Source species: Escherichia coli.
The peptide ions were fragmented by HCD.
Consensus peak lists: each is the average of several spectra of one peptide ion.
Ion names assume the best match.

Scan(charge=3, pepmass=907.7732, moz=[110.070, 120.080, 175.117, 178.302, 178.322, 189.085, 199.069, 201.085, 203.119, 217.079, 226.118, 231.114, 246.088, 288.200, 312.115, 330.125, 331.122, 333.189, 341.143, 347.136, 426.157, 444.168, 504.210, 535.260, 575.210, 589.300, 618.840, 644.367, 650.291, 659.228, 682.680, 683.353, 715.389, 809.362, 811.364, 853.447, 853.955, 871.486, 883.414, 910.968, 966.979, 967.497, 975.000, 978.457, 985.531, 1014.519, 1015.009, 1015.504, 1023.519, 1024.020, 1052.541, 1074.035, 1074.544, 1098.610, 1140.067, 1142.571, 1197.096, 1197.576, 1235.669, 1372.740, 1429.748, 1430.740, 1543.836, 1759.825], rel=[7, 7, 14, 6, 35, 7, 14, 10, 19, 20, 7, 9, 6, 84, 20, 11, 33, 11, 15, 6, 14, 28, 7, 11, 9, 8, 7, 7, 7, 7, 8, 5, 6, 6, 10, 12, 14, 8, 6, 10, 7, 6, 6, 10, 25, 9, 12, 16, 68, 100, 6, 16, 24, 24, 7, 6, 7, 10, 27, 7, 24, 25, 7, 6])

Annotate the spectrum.
y1 at 175.12, y2 at 288.20, y5 at 644.37, y7 at 871.49, y8 at 985.53, y9 at 1098.61, y10 at 1235.67, y11 at 1372.74, y12 at 1429.75, y12++ at 715.39, y14++ at 853.45, y15++ at 910.97, y16++ at 975.00, y17++ at 1023.52, y18++ at 1074.04, b2 at 201.09, b3 at 330.13, b4 at 444.17, b5 at 575.21, y17-H2O++ at 1014.52, y17-NH3++ at 1015.01, b3-H2O at 312.12, b4-H2O at 426.16, b6-NH3 at 659.23, PQ internal at 226.12, NM internal at 246.09, PQD internal at 341.14, NMT internal at 347.14, PQDY internal at 504.21, H immonium at 110.07, y14++ M+1 at 853.96, y17-NH3++ M+1 at 1015.50, y17++ M+1 at 1024.02, y18++ M+1 at 1074.54, y12 M+1 at 1430.74

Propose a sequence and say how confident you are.
#1 AS[Acetyl]ENMTPQDYIGHHLNNLQLDLR - secure, 99%

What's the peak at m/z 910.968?
The peak at m/z 910.968 is the ion y15++, which here means the last 15 residues (DYIGHHLNNLQLDLR), charge 2+.

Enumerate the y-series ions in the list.
y1, y2, y5, y7, y8, y9, y10, y11, y12, y14, y15, y16, y17 and y18.

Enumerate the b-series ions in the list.
b2, b3, b4 and b5.

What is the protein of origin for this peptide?
ATP synthase subunit a (atpB, P0AB98), residues 2 to 24.